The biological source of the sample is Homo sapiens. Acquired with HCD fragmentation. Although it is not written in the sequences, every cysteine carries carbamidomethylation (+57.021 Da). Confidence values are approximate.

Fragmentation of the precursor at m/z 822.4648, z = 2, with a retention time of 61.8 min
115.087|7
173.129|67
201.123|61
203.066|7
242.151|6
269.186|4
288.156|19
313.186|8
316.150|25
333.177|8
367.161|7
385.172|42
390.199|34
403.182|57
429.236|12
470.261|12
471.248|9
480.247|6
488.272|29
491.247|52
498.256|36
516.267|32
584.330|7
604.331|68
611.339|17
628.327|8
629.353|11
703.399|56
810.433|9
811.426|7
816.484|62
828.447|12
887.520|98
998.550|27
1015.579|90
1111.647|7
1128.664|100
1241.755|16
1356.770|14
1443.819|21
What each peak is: 173.129: a2, 201.123: b2, 203.066: SD internal, 242.151: LQ internal, 288.156: b3, 313.186: LQA internal, 316.150: y3-NH3, 333.177: y3, 385.172: b4-H2O, 390.199: y4, 403.182: b4, 429.236: LSDI internal, 470.261: DILQ internal, 488.272: a5, 491.247: y5, 498.256: b5-H2O, 516.267: b5, 604.331: y6, 611.339: b6-H2O, 629.353: b6, 703.399: y7, 810.433: b8-H2O, 811.426: b8-NH3, 816.484: y8, 828.447: b8, 887.520: y9, 998.550: y10-NH3, 1015.579: y10, 1111.647: y11-NH3, 1128.664: y11, 1241.755: y12, 1356.770: y13, 1443.819: y14
Putative peptide: SLSDILQALVLTGGEK (confidence 0.99)
Mods: none; Molecular formula: C72H126N18O25; Protein match: 5'-AMP-activated protein kinase subunit gamma-1 (PRKAG1, P54619); Position in protein: 314-329; Protein's organism: Homo sapiens; Observed mass: 1642.915 Da; Stretches of unproven order: S1-L2, G14-K16